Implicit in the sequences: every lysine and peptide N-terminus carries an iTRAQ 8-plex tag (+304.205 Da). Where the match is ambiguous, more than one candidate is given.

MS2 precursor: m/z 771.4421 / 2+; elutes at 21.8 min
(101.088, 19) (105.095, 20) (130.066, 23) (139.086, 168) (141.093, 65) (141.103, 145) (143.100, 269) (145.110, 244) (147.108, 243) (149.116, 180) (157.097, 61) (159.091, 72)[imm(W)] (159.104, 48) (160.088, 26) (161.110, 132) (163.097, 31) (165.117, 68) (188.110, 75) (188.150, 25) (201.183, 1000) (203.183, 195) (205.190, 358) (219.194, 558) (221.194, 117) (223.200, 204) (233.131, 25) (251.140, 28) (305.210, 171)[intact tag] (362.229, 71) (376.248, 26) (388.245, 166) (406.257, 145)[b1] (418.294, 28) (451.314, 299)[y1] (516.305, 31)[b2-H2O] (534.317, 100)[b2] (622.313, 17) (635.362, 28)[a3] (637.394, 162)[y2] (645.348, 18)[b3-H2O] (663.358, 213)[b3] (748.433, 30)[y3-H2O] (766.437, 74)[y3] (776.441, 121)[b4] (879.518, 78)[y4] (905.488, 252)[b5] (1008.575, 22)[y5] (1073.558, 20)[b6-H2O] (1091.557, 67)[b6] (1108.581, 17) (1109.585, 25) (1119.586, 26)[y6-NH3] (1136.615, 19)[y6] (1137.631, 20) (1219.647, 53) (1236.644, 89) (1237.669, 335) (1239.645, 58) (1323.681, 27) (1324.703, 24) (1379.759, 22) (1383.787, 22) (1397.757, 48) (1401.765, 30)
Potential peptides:
#1 TQELEWK: firm, 99%
Modified residues: only the fixed ones
Formula: C56[13C]14H112N16[15N]2O20
Theoretical neutral mass: 1540.8711 Da
Explained intensity: 26%
Cleavages seen: 6 of 6
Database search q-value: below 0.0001

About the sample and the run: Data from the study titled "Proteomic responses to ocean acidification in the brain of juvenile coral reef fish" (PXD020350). Sample organism: Acanthochromis polyacanthus. Sample details: material: whole brain; time: juvenile, 5 weeks old; extract: protein, tryptic peptides, SCX fractionated; mixed channels: control and elevated CO2 (short-term, long-term, inter-generational) for sensitive and tolerant parental phenotypes. Enzyme used for proteolysis: trypsin. The peptides were measured on Q Exactive HF.